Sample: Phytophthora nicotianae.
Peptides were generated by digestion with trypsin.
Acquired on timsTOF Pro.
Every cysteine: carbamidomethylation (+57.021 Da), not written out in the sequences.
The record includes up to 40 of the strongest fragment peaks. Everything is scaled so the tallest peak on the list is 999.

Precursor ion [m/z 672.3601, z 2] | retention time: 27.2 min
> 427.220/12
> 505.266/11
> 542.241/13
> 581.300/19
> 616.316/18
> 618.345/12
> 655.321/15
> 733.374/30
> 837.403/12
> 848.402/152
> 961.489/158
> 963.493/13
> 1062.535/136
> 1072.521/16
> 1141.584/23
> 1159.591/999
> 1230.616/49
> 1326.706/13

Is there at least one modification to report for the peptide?
No, none to report.

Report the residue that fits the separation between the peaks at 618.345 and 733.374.
The difference is 115.029, which corresponds to aspartate (D), residue mass 115.027.

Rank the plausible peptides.
  LAPTIDDLSEAAK: secure

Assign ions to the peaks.
- int. PTID, 427.22
- y5, 505.27
- y6, 618.35
- y7, 733.37
- y8, 848.40
- y9, 961.49
- y10, 1062.54
- y11-H2O, 1141.58
- y11, 1159.59
- y12, 1230.62

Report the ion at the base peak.
m/z 1159.591 represents y11, namely the last 11 residues (PTIDDLSEAAK), charge 1+.

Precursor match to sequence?
Calc. m/z 672.3563, error +5.7 ppm.

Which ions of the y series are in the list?
y5, y6, y7, y8, y9, y10, y11 and y12.

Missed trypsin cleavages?
Missed cleavages: none.